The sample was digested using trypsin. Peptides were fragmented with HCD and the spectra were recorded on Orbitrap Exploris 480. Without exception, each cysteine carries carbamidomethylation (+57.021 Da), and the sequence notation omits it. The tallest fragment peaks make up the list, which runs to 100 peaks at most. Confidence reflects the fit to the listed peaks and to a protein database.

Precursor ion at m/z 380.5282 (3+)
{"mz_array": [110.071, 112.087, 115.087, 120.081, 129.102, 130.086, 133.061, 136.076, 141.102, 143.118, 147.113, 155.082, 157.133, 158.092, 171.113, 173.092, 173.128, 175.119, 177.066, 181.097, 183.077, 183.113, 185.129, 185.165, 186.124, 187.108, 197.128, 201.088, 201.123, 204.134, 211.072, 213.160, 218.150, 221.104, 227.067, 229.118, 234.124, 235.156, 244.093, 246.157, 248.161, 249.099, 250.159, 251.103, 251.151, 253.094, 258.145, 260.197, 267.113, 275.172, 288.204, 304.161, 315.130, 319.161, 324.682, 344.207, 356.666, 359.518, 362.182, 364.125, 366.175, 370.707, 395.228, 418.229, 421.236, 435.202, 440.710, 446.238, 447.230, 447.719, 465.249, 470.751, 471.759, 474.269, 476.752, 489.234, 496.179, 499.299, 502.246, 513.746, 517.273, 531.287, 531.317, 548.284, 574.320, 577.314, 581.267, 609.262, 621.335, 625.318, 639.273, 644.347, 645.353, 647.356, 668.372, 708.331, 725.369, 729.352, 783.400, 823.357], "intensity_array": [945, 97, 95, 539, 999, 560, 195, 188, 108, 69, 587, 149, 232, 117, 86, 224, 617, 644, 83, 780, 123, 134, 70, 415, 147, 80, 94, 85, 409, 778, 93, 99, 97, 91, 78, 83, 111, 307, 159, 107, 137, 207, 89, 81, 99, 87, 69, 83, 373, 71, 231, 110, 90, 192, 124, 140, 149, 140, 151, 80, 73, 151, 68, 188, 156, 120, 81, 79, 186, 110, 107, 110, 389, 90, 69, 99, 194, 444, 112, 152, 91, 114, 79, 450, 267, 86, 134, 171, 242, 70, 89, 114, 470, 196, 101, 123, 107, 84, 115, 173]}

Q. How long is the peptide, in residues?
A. Its length is 10 residues.

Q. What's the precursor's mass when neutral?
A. M = (m/z − 1.00728) × 3 = 1138.563 Da.

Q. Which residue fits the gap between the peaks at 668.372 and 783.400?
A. The match is aspartate (D): gap 115.028, residue mass 115.027.

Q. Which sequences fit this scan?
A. LDQDHLVDGK - confident

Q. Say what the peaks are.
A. 129.102 (y1-H2O), 110.071 (imm. H), 204.134 (y2), 147.113 (y1), 130.086 (y1-NH3), 201.123 (a2), 496.179 (int(DQDH)), 319.161 (y3), 418.229 (y4), 447.230 (y8-H2O 2+), 609.262 (b5), 513.746 (y9 2+), 186.124 (y2-H2O), 581.267 (a5), 783.400 (y7), 447.719 (y8-NH3 2+), 465.249 (int(DHLV)), 668.372 (y6), 229.118 (b2), 187.108 (y2-NH3), 531.317 (y5), 366.175 (int(DHL))